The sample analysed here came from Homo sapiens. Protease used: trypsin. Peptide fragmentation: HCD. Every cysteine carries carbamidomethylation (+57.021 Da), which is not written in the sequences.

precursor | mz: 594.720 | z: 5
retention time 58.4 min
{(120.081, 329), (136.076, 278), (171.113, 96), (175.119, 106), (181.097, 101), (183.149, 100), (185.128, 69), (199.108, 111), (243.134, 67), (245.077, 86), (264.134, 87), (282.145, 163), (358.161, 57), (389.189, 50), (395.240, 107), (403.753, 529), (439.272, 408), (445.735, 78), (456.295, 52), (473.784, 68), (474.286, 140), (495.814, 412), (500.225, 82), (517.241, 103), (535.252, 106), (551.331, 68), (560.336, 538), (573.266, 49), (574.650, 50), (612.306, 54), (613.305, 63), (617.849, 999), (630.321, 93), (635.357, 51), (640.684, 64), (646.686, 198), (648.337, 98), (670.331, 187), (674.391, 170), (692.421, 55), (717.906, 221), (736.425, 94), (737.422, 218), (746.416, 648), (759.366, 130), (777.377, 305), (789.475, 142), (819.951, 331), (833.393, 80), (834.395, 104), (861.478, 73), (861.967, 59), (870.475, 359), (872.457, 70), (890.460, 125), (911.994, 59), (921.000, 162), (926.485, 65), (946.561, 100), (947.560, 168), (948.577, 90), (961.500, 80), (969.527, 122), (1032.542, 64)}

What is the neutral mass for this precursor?
The value is 2968.564 Da, the product of (m/z − 1.00728) and 5.

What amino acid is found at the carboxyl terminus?
R, that is, arginine.

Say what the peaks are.
* 175.119 = y1
* 456.295 = y4
* 403.753 = y7^2+
* 439.272 = y8^2+
* 495.814 = y9^2+
* 560.336 = y10^2+
* 617.849 = y11^2+
* 674.391 = y12^2+
* 717.906 = y13^2+
* 746.416 = y14^2+
* 819.951 = y15^2+
* 870.475 = y16^2+
* 921.000 = y17^2+
* 969.527 = y18^2+
* 646.686 = y18^3+
* 535.252 = b5
* 648.337 = b6
* 777.377 = b7
* 890.460 = b8
* 961.500 = b9
* 1032.542 = b10
* 692.421 = y6-NH3
* 789.475 = y7-NH3
* 395.240 = y7-NH3^2+
* 551.331 = y10-H2O^2+
* 861.478 = y16-H2O^2+
* 861.967 = y16-NH3^2+
* 911.994 = y17-H2O^2+
* 517.241 = b5-H2O
* 630.321 = b6-H2O
* 759.366 = b7-H2O
* 872.457 = b8-H2O
* 171.113 = internal PT-CO
* 181.097 = internal PT-H2O
* 185.128 = internal AL
* 199.108 = internal PT
* 243.134 = internal LE
* 245.077 = internal DE
* 358.161 = internal LDE
* 120.081 = F immonium

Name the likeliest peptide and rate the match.
FSQTALELAAPTTFGSLDELAPPRPLAR (confident)

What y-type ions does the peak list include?
y1, y4, y7, y8, y9, y10, y11, y12, y13, y14, y15, y16, y17 and y18.

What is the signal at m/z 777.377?
The m/z 777.377 peak is b7, meaning the first 7 residues (FSQTALE), charge 1+.

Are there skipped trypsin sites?
Missed sites: 0.

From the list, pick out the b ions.
b5, b6, b7, b8, b9 and b10.